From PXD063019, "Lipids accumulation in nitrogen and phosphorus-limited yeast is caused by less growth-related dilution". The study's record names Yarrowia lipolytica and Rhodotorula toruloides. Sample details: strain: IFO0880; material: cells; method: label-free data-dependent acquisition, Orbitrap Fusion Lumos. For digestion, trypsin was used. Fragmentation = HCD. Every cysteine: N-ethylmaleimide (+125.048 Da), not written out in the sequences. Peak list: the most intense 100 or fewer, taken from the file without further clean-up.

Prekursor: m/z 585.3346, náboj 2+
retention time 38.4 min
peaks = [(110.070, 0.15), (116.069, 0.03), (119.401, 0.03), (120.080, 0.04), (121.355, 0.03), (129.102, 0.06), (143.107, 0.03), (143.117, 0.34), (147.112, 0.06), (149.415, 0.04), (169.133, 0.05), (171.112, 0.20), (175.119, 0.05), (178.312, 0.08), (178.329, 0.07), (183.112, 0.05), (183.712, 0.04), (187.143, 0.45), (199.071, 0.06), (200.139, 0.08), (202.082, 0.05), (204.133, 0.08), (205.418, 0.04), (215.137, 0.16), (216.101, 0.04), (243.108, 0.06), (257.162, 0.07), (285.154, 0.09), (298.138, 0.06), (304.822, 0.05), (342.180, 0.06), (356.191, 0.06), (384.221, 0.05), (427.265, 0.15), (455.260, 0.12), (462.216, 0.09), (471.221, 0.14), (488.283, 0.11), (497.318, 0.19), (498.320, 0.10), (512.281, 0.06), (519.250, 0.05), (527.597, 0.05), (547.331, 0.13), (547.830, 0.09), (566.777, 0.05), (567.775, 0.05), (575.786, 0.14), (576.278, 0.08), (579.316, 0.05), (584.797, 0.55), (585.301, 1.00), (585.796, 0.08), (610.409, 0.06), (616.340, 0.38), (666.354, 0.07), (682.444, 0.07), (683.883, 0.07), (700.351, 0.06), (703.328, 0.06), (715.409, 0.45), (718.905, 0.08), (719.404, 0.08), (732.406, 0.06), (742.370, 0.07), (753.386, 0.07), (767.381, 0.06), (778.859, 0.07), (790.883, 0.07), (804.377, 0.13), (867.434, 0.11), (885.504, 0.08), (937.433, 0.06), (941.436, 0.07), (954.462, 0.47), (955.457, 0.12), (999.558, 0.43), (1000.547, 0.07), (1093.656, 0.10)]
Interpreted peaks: 715.409 y9, 999.558 y13, 616.340 y8, 143.117 a2, 171.112 b2, 427.265 a6, 455.260 b6, 488.283 y6, 285.154 b4, 204.133 y2, 200.139 a3, 885.504 y11, 257.162 a4, 342.180 b5, 129.102 y1-18, 147.112 y1, 243.108 GAGG internal
Proposed sequence: AVGGGIVGAGGAVGK
Conf.: low, 50%
Alternatives: AVGGGLVGAGGAVGK (low, 50%)
I/L variants: identical fragment masses.